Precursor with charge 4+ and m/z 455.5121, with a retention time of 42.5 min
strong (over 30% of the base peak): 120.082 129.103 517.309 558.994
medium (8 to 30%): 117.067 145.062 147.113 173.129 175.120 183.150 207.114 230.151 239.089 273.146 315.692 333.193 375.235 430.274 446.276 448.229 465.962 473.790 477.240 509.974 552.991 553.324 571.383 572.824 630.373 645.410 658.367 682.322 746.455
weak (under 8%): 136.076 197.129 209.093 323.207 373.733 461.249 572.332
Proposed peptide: GSFRPIQSSLTKAALSR - 99%
Modifications: none
Molecular formula: C79H135N25O24
Calculated monoisotopic mass: 1818.0112 Da
Precursor error: +4.5 ppm
Share of listed intensity explained: 64%
Bond coverage: 13 of 16
Protein match: Protein cramped-like (CRAMP1, Q96RY5)
Position in protein: 920-936
Organism: Homo sapiens
Observed mass: 1818.019 Da
Assigned peaks: a2 117.067; Imm-F 120.082; b2 145.062; y1 175.120; internal TK 230.151; b5^2 273.146; y6^2 323.207; y7^2 373.733; y3 375.235; y8^2 430.274; y4 446.276; b4 448.229; y9^2 473.790; y14^3 509.974; y5 517.309; y15^3 558.994; y11-H2O^2 572.332; y11-NH3^2 572.824; a6 630.373; y6 645.410; b6 658.367; y7 746.455

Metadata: The sample was taken from Homo sapiens. Protease used: trypsin. Ion dissociation was performed by HCD.